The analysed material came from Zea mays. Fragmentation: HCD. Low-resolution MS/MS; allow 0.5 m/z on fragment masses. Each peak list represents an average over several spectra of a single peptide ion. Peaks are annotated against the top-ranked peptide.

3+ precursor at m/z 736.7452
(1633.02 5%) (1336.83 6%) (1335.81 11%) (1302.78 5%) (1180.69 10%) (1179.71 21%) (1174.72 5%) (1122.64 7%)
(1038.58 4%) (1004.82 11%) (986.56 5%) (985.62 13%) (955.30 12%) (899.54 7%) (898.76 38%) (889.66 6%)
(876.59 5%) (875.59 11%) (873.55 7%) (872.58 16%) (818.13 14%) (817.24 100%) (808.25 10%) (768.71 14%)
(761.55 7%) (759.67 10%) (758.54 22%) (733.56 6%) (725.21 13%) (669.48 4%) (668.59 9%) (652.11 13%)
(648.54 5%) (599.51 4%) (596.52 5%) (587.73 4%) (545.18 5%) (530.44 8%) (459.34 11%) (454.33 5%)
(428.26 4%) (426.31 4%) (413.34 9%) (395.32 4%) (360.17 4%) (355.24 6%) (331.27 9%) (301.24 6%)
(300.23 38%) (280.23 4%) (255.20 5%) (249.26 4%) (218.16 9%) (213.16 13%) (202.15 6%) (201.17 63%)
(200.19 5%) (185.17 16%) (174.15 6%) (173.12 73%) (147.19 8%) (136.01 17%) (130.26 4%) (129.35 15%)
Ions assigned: y16^2 at 817.24 | a2 at 173.12 | b2 at 201.17 | b3 at 300.23 | y17^2 at 898.76 | y7 at 758.54 | y11 at 1179.71 | Imm-Y at 136.01 | y8 at 872.58 | y15^2 at 768.71 | y14^2 at 725.21 | y9 at 985.62 | y18^2 at 955.30 | b17^2 at 875.59 | y4 at 459.34 | y13 at 1335.81 | y19^2 at 1004.82 | y16-H2O^2 at 808.25 | y11 M+1 at 1180.69 | y7 M+1 at 759.67 | y13^2 at 668.59 | y3 at 331.27 | y2 at 218.16 | b4 at 413.34 | y5 at 530.44 | y1 at 147.19 | y10 at 1122.64 | b13 at 1336.83 | y17-H2O^2 at 889.66 | y16^3 at 545.18 | y9 M+1 at 986.56 | y2-H2O at 200.19 | y16 at 1633.02 | y17^3 at 599.51 | b4-H2O at 395.32
Top hit: TVVLYPSLGVGHLNPMAQLAK
How sure: very high
Monoisotopic mass: 2207.2136 Da; Matched intensity: 76%; Backbone bonds with an ion: 17 of 20; Residues whose order the peaks leave open: T1-V2, G9-V10, P15-M16